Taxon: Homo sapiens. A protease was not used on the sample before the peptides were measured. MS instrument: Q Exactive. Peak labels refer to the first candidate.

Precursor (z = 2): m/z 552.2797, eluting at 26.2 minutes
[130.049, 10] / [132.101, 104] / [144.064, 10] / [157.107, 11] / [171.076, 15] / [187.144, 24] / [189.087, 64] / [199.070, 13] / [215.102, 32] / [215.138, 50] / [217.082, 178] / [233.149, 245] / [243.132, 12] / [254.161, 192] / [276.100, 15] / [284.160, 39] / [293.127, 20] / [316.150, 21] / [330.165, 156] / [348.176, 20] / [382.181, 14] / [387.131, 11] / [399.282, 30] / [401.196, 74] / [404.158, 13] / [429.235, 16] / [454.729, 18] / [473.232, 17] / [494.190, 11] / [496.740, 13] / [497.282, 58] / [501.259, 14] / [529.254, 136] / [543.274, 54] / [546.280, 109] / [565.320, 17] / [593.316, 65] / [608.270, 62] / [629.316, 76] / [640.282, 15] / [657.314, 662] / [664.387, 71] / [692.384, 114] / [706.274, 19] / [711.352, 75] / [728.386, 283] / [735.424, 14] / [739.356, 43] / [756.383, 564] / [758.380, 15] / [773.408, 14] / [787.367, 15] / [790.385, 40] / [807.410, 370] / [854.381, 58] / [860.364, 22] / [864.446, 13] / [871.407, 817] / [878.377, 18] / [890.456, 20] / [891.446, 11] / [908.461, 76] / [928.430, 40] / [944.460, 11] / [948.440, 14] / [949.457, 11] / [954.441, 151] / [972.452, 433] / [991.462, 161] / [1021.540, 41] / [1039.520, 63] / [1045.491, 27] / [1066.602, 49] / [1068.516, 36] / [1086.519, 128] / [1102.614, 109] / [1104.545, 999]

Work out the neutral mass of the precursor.
1102.545 Da, the result of (m/z minus 1.00728) times 2.

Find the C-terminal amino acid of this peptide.
The residue is leucine or isoleucine (L/I).

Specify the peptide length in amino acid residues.
It has 9 residues.

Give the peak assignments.
y1+ +L = 132.101, y2+ +T = 233.149, y3+ +D = 348.176, b2+ +RP = 254.161, b3+ +M(+15.99) = 401.196, b4+ +Q = 529.254, b5+ +Q = 657.314, b6+ +V = 756.383, b7+ +D = 871.407, b8+ +T = 972.452, y2-H2O+ = 215.138, y3-H2O+ = 330.165, y4-H2O+ = 429.235, b5-CH4SO+ = 593.316, b5-NH3+ = 640.282, b6-CH4SO+ = 692.384, b6-NH3+ = 739.356, b7-CH4SO+ = 807.410, b7-NH3+ = 854.381, b8-CH4SO+ = 908.461, b8-H2O+ = 954.441, a4+ = 501.259, a5+ = 629.316, a6+ = 728.386, a8+ = 944.460, p-H2O++ = 543.274, internal DT-CO = 189.087, internal DT-H2O = 199.070, internal VD = 215.102, internal DT = 217.082, internal M(+15.99)Q = 276.100, internal VDT = 316.150, internal M(+15.99)QQ = 404.158

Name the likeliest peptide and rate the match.
RPM(+15.99)QQVDTL - 0.99

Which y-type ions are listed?
y1, y2 and y3.

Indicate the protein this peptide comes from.
F-box only protein 38 (FBXO38, Q6PIJ6), residues 1004 to 1012.